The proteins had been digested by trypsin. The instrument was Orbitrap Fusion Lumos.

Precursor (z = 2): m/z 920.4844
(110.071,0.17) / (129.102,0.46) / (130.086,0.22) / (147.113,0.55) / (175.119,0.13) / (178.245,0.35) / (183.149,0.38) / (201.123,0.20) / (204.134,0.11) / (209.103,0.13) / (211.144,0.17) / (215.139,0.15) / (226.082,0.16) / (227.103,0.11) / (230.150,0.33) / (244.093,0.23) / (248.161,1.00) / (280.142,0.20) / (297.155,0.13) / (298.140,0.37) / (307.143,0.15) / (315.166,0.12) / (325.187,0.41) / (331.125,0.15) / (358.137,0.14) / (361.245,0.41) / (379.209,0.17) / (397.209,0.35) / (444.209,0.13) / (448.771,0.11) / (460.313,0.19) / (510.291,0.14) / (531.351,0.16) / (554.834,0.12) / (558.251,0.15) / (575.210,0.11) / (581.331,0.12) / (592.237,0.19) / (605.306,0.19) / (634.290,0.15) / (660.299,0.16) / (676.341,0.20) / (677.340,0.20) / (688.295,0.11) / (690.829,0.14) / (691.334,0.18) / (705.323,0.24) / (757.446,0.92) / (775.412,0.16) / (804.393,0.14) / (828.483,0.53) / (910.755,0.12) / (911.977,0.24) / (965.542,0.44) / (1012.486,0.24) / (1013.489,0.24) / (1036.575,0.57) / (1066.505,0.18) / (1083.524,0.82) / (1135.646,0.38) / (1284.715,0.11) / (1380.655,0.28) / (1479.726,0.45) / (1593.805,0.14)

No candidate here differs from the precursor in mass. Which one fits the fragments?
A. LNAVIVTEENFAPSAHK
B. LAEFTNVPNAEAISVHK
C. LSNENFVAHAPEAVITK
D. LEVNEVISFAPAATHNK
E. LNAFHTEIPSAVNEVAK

The answer is C.

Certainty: near certain
Labelled peaks: imm H = 110.071, y1-H2O = 129.102, y1-NH3 = 130.086, y1 = 147.113, b2 = 201.123, internal AH = 209.103, internal IT = 215.139, internal NE-H2O = 226.082, internal PE = 227.103, y2-H2O = 230.150, internal NE = 244.093, y2 = 248.161, internal AHA = 280.142, b3-H2O = 297.155, b3-NH3 = 298.140, b3 = 315.166, internal SNE = 331.125, internal NEN = 358.137, y3 = 361.245, internal VAHA = 379.209, internal PEAV = 397.209, b4 = 444.209, y4 = 460.313, internal PEAVI = 510.291, y5 = 531.351, b5 = 558.251, b6-NH3 = 688.295, b13++ = 690.829, b13++ isotope = 691.334, b6 = 705.323, y7 = 757.446, b7 = 804.393, y8 = 828.483, parent-NH3++ = 911.977, y9 = 965.542, b9 = 1012.486, b9 isotope = 1013.489, y10 = 1036.575, b10-NH3 = 1066.505, b10 = 1083.524, y11 = 1135.646, b13 = 1380.655, b14 = 1479.726